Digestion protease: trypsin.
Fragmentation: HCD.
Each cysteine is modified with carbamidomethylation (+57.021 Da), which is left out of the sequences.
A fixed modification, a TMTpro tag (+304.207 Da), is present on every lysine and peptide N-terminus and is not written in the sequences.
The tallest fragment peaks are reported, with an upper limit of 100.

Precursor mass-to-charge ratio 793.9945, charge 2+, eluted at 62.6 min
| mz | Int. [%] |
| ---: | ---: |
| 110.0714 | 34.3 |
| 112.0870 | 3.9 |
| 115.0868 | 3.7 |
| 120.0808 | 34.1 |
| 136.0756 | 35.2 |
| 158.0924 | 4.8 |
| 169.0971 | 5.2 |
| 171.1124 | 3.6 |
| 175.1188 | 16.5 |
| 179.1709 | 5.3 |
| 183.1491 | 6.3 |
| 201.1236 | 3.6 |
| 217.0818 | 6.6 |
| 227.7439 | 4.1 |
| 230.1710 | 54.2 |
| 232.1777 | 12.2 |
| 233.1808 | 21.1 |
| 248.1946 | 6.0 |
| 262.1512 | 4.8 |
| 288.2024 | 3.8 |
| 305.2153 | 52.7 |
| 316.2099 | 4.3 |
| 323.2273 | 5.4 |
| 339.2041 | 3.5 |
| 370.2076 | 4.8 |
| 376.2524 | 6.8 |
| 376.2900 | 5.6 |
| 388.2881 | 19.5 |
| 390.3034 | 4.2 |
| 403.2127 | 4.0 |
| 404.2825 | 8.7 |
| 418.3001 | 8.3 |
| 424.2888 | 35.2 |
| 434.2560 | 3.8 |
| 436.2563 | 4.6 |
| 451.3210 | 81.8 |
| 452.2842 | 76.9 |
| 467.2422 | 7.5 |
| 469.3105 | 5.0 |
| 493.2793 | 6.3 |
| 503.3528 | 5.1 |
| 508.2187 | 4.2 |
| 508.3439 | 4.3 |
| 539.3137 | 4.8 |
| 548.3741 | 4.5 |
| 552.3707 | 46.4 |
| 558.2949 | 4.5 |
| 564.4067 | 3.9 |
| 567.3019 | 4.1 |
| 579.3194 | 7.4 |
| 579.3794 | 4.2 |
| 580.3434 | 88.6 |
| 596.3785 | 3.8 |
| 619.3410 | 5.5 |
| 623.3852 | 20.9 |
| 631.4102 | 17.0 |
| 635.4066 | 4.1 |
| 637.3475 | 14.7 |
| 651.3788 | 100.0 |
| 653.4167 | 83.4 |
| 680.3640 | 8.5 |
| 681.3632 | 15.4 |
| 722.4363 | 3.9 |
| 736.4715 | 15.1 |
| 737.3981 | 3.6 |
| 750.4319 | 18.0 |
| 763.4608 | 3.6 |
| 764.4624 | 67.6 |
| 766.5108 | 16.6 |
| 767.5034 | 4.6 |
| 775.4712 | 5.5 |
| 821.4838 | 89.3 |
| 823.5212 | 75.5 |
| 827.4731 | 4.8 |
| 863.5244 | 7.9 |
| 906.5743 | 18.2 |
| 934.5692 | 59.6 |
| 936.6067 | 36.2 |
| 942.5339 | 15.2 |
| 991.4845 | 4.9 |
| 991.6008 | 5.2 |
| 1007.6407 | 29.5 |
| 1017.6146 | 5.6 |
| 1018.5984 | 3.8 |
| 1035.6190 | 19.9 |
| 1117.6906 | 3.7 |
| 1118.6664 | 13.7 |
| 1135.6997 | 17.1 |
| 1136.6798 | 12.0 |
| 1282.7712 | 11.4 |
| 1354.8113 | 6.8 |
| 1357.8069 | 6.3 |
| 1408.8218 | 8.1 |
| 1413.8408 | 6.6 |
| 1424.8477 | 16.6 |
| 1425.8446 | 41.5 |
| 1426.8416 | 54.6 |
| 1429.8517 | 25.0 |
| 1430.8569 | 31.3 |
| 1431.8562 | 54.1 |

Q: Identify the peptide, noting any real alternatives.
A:
1) FQALGITTK (prob. 99%)

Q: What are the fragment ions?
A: {"b(3)": 651.3788, "b(5)": 821.4838, "b(2)": 580.3434, "y(3)": 653.4167, "y(1)": 451.3210, "b(1)": 452.2842, "y(5)": 823.5212, "b(4)": 764.4624, "b(6)": 934.5692, "cleaved tag": 305.2153, "y(2)": 552.3707, "y(6)": 936.6067, "a(1)": 424.2888, "F immonium": 120.0808, "y(7)": 1007.6407, "a(3)": 623.3852, "b(7)": 1035.6190, "a(6)": 906.5743, "y(8)": 1135.6997, "a(4)": 736.4715, "b(8)-H2O": 1118.6664, "b(7)-H2O": 1017.6146, "internal QALG": 370.2076, "y(3)-H2O": 635.4066, "b(7)-NH3": 1018.5984, "y(8)-H2O": 1117.6906, "internal LG": 171.1124}

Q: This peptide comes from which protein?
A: Putative ribosomal protein uL10-like (RPLP0P6, Q8NHW5), residues 138 to 146 (not unique: other genes encoding it, 1).

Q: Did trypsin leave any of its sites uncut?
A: Zero.

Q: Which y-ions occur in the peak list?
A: y1, y2, y3, y5, y6, y7 and y8.

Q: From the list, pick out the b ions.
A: b1, b2, b3, b4, b5, b6 and b7.